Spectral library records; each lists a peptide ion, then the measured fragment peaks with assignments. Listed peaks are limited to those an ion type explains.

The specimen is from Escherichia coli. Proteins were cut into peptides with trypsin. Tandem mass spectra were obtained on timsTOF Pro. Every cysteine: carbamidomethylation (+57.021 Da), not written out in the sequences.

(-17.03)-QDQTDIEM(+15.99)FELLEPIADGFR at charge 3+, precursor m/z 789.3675
mz 355.125 intens 8 b3
mz 379.207 intens 7 y3
mz 438.158 intens 4 b4-H2O
mz 456.170 intens 9 b4
mz 553.181 intens 15 b5-H2O
mz 565.267 intens 18 y5
mz 571.193 intens 11 b5
mz 666.272 intens 12 b6-H2O
mz 684.278 intens 4 b6
mz 775.401 intens 100 y7
mz 813.319 intens 9 b7
mz 886.439 intens 5 y8-H2O
mz 904.444 intens 41 y8
mz 960.348 intens 9 b8
mz 1107.419 intens 5 b9
mz 1130.613 intens 6 y10
mz 1236.464 intens 4 b10
Certainty: 99%

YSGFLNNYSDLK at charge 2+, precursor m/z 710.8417
mz 290.116 intens 29 b3-H2O
mz 308.124 intens 62 b3
mz 375.220 intens 32 y3
mz 427.195 intens 15 y7++
mz 462.256 intens 41 y4
mz 625.311 intens 45 y5
mz 682.309 intens 21 b6
mz 853.398 intens 67 y7
mz 966.482 intens 100 y8
mz 1113.536 intens 32 y9
mz 1170.569 intens 28 y10
mz 1257.605 intens 21 y11
Certainty: 99%

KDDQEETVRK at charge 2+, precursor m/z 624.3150
mz 342.127 intens 3 b3-NH3
mz 357.223 intens 2 internal-TVR
mz 359.153 intens 2 b3
mz 488.160 intens 2 internal-DDQE
mz 503.327 intens 2 y4
mz 551.259 intens 9 b9++
mz 632.368 intens 5 y5
mz 761.412 intens 7 y6
mz 872.446 intens 5 y7-NH3
mz 889.465 intens 15 y7
mz 927.401 intens 2 b8-H2O
mz 1004.501 intens 8 y8
mz 1102.492 intens 3 y9-NH3
mz 1119.521 intens 29 y9
mz 1247.610 intens 100 precursor
Certainty: 99%